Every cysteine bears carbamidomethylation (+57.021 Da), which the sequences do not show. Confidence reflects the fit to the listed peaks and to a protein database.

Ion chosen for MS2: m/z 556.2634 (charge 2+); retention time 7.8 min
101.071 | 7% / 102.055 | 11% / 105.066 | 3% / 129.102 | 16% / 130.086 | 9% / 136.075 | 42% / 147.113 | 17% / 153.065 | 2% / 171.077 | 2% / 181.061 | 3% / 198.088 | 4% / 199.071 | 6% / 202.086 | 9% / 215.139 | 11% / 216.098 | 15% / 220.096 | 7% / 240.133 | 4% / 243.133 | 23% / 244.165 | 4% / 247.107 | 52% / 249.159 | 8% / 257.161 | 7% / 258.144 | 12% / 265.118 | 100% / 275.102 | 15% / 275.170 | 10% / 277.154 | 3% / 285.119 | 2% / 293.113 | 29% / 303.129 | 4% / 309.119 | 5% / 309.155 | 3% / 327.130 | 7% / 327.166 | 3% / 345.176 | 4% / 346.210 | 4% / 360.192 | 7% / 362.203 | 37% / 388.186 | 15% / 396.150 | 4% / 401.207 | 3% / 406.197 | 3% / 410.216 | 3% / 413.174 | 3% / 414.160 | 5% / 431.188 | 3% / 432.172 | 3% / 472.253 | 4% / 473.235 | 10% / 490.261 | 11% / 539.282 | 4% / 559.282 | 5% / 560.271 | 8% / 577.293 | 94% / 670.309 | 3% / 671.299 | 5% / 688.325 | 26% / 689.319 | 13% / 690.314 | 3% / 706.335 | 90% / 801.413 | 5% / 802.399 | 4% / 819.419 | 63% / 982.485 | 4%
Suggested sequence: EYLESQSQK
Confidence in the match: fairly confident
PTMs: none; Monoisotopic mass: 1110.5193 Da; Intensity explained: 82%; Protein match: Glycerol-3-phosphate acyltransferase 1, mitochondrial (GPAM, Q9HCL2); Taxon: Homo sapiens; Residues the ladder does not order: none
Fragment annotation:
265.118 a2
577.293 y5
706.335 y6
819.419 y7
136.075 Imm-Y
362.203 y3
293.113 b2
688.325 y6-H2O
243.133 LE internal
147.113 y1
129.102 y1-H2O
216.098 SQ internal
275.102 b2-H2O
388.186 b3-H2O
258.144 y2-NH3
215.139 LE-CO internal
490.261 y4
102.055 a1
275.170 y2
473.235 y4-NH3
130.086 y1-NH3
249.159 YL-CO internal
560.271 y5-NH3
101.071 Imm-Q
257.161 y2-H2O
801.413 y7-H2O
559.282 y5-H2O
802.399 y7-NH3
472.253 y4-H2O
345.176 y3-NH3
303.129 SQS internal
982.485 y8
198.088 SQ-H2O internal
401.207 y7-H2O++
406.197 b3
431.188 SQSQ internal
277.154 YL internal
410.216 y7++
432.172 ESQS internal
285.119 SQS-H2O internal

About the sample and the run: The sample originates from Homo sapiens. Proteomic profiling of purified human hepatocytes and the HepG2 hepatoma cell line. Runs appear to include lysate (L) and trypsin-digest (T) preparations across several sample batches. The peptides result from digestion with trypsin. The spectra were recorded with HCD fragmentation.